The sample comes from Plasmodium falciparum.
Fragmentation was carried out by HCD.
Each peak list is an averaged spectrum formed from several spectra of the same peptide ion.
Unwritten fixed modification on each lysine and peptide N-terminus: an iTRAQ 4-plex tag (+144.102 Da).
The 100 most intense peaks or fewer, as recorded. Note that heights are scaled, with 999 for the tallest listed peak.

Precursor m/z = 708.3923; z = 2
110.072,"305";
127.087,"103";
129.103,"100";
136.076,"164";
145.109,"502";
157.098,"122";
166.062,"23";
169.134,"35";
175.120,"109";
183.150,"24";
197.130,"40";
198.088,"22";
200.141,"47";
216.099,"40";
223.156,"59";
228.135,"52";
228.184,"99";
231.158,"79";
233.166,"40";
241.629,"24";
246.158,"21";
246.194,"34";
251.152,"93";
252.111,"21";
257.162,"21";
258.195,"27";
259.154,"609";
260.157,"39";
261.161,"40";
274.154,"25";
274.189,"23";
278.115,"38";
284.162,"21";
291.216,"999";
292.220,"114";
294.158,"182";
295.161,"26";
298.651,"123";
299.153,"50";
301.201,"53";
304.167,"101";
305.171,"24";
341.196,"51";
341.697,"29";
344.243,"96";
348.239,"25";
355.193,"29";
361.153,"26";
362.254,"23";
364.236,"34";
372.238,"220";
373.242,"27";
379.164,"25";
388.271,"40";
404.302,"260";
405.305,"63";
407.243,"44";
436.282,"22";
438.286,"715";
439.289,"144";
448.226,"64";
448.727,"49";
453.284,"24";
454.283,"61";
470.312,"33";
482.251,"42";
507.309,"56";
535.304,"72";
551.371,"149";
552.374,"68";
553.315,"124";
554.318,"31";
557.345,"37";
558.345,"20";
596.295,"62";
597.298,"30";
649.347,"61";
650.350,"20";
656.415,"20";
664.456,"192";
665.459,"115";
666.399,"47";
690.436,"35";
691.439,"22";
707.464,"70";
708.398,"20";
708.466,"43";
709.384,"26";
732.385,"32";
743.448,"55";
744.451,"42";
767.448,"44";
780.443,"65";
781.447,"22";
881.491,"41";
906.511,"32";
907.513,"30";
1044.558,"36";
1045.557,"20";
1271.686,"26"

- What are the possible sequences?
    NIYNTIDFK | 0.99

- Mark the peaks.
  y1+ = 291.216, y2+ = 438.286, y3+ = 553.315, y4+ = 666.399, y5+ = 767.448, y6+ = 881.491, y7+ = 1044.558, b1+ = 259.154, b2+ = 372.238, b3+ = 535.304, b4+ = 649.347, y1-NH3+ = 274.189, b5-H2O+ = 732.385, a1+ = 231.158, a2+ = 344.243, a3+ = 507.309, prec++ = 708.398, int(NT-H2O) = 198.088, int(NT) = 216.099, int(YN) = 278.115, int(YNT-H2O) = 361.153, int(YNT) = 379.164, Imm-Y = 136.076, intact tag = 145.109, b1+ 13C = 260.157, y1+ 13C = 292.220, b2+ 13C = 373.242, y2+ 13C = 439.289, y3+ 13C = 554.318, b4+ 13C = 650.350, y7+ 13C = 1045.557

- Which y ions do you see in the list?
  y1, y2, y3, y4, y5, y6 and y7.

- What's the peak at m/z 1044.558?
  mz=1044.558; ion=y7+; description=the last 7 residues (YNTIDFK), charge 1+

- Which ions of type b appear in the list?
  b1, b2, b3 and b4.